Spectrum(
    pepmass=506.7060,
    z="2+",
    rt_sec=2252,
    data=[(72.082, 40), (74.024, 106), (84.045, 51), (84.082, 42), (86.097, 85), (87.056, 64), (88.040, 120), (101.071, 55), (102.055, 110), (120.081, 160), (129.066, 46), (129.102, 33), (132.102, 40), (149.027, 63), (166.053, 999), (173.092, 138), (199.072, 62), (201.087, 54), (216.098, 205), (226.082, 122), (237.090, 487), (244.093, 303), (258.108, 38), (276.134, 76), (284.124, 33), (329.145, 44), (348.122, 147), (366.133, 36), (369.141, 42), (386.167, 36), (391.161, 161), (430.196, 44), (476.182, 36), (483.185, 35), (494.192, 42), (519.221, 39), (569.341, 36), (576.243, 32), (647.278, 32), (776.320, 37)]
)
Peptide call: NEFQGAEAM(ox)
Chance of being right: 99%
PTMs: oxidation on M9
Theoretical neutral mass: 1011.3968 Da
Backbone bonds with an ion: 7 of 8
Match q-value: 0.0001
Source protein: Choline kinase alpha (CHKA, P35790)
Taxon: Homo sapiens
Order not fixed by the main ion series: N1-E2
Identified fragments:
immonium E-18: 84.05
a1: 87.06
immonium Q: 101.07
immonium E: 102.06
immonium F: 120.08
internal GA: 129.07
y1: 166.05
y2-64: 173.09
internal AE: 201.09
a2: 216.10
b2-18: 226.08
y2: 237.09
b2: 244.09
internal GAE: 258.11
internal FQ: 276.13
internal GAEA: 329.15
y3-18: 348.12
y3: 366.13
internal QGAE: 386.17
b3: 391.16
y5-64: 430.20
y5-18: 476.18
y5: 494.19
b4: 519.22
b5: 576.24
b6: 647.28
b7: 776.32

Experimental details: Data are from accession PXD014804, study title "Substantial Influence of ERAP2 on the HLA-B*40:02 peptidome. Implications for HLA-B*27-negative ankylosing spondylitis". Source species: Homo sapiens. Conditions of this sample: strain: HMy2.C1R transfected with HLA-B*40:02; material: B lymphoblastoid cells; extract: HLA class I-bound peptides (W6/32 immunoaffinity, acid elution). The peptides were analyzed without enzymatic digestion. MS2 spectra: HCD, acquired on Q Exactive.